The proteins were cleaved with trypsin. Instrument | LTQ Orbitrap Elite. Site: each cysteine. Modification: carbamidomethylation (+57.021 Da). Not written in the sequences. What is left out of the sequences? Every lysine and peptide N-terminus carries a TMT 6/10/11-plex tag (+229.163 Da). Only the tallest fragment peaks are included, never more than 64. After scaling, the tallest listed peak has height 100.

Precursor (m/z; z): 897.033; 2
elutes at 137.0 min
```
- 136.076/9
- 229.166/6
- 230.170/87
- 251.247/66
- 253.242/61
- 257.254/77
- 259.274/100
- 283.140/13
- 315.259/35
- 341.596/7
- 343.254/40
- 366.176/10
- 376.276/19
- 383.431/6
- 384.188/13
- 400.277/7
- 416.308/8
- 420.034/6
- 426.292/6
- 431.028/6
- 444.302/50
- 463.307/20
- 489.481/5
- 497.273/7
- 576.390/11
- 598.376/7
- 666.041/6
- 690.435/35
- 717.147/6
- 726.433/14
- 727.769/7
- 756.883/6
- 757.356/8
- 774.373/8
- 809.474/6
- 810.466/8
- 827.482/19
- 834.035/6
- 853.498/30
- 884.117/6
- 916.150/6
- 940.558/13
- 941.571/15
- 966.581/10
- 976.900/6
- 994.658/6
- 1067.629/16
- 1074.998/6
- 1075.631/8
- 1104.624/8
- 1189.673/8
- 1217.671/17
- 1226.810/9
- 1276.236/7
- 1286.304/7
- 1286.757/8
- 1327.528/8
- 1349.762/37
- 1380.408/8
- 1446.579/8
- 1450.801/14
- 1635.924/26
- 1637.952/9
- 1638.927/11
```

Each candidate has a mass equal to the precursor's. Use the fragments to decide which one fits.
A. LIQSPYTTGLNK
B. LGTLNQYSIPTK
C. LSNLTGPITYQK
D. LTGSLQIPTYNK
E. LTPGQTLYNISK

The answer is E, LTPGQTLYNISK. Matched b and y ions stand at 3 for A, 4 for B, 3 for C, 5 for D and 16 for E.

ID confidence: 99%
Peak annotations: imm. Y at 136.076, tag ion at 230.170, internal PGQ at 283.140, a1+ at 315.259, b1+ at 343.254, y1+ at 376.276, internal TPGQ at 384.188, a2+ at 416.308, b2-H2O+ at 426.292, b2+ at 444.302, y2+ at 463.307, internal PGQTL at 497.273, y3+ at 576.390, b4+ at 598.376, y4+ at 690.435, b5+ at 726.433, b6-H2O+ at 809.474, b6+ at 827.482, y5+ at 853.498, b7+ at 940.558, y6+ at 966.581, y7+ at 1067.629, a9+ at 1189.673, b9+ at 1217.671, y10+ at 1349.762, y11+ at 1450.801